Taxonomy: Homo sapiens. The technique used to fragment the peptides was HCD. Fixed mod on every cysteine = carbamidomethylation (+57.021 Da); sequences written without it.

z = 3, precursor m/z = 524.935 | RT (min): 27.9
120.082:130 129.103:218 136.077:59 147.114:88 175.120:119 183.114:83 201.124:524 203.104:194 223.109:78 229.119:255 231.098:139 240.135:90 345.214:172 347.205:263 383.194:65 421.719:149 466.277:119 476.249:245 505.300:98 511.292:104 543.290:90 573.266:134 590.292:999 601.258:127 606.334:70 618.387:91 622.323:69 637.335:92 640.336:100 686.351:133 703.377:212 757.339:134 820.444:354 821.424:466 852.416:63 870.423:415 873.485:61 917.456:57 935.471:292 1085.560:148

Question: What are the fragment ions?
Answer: 175.12 [y1], 347.21 [y3], 476.25 [y4], 590.29 [y5], 703.38 [y6], 873.49 [y8], 1085.56 [y10], 543.29 [y10^2+], 231.10 [b2], 757.34 [b7], 870.42 [b8], 573.27 [y5-17], 686.35 [y6-17], 852.42 [b8-18], 203.10 [a2], 383.19 [int PDGL]

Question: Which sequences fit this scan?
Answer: TEEKPDGLINEATR (0.99)

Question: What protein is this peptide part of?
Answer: Zinc-regulated GTPase metalloprotein activator 1E (ZNG1E, Q5RIA9), residues 179 to 192; number of other genes with the same peptide: 3.

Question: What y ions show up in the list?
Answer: y1, y3, y4, y5, y6, y8 and y10.

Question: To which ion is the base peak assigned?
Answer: The annotation at m/z 590.292 is y5, which stands for the last 5 residues (NEATR), charge 1+.

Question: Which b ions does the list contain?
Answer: b2, b7 and b8.